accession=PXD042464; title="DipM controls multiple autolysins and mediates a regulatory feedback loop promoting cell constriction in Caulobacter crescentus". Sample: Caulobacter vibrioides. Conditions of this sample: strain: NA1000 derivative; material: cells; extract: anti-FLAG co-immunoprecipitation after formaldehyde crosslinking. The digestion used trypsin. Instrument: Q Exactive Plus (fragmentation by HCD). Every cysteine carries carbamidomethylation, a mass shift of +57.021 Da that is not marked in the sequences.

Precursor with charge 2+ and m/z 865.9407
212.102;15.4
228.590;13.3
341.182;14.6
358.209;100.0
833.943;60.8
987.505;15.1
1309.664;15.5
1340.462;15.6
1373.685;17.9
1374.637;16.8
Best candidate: RVDNLM(ox)IELDGTPNK
Confidence: weak, 60%
Precursor neutral mass: 1729.867 Da
Annotation: 358.209: y3; 987.505: b8; 1373.685: b12; 341.182: y3-NH3; 833.943: parent-CH4SO++; 212.102: int. PN